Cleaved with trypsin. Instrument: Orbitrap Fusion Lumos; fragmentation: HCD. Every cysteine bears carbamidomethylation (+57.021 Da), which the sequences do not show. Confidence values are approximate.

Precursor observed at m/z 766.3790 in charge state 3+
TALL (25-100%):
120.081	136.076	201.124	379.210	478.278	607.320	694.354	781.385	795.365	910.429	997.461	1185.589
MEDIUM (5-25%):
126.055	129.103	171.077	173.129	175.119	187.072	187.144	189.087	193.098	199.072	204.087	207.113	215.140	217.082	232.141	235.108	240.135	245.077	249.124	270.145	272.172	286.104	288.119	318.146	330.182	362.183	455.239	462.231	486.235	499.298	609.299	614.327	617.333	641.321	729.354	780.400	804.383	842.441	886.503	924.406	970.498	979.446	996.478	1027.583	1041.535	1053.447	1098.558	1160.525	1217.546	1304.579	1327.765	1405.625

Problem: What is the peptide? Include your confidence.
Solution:
#1 LSFTSVGSITSGYSQ[Deamidated]SSQ[Deamidated]VFGR	0.90

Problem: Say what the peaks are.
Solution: y_7 at 781.385; y_9 at 997.461; imm Y at 136.076; imm F at 120.081; y_6 at 694.354; y_8 at 910.429; y_3 at 379.210; y_4 at 478.278; b_2 at 201.124; y_5 at 607.320; a_2 at 173.129; y_1 at 175.119; internal SQ[Deamidated] at 217.082; y_2 at 232.141; y_11 at 1217.546; internal TS at 189.087; y_12 at 1304.579; y_13 at 1405.625; b_3-18 at 330.182; y_10 at 1160.525; internal SF-28 at 207.113; internal SF at 235.108; internal IT at 215.140; internal IT-28 at 187.144; internal TS-18 at 171.077; internal SQ[Deamidated]-18 at 199.072; y_9-18 at 979.446; y_3-17 at 362.183; internal FT at 249.124; b_6-18 at 617.333

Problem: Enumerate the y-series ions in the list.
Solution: y1, y2, y3, y4, y5, y6, y7, y8, y9, y10, y11, y12 and y13.